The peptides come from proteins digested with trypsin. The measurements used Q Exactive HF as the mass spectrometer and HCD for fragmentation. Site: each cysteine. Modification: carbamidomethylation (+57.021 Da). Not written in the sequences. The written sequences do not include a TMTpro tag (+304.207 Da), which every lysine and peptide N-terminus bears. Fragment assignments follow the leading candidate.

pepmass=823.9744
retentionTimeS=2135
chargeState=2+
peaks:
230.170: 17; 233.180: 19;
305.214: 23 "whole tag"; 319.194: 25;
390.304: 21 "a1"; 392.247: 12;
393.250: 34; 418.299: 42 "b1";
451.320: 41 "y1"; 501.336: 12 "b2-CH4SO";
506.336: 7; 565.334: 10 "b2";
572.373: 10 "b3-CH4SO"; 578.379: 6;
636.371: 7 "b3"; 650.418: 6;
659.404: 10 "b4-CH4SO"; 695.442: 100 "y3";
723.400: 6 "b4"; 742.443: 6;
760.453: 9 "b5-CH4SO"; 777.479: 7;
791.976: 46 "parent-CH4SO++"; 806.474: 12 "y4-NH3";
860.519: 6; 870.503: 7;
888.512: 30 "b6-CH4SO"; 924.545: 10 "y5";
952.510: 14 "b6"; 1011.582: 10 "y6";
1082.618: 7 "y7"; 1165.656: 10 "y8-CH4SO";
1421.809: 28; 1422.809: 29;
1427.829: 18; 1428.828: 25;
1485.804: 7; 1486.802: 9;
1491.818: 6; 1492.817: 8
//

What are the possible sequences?
  LM(ox)ASTQPFK, almost certain, 99%

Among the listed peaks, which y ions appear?
y1, y3, y5, y6 and y7.

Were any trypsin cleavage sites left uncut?
Missed cleavages: none.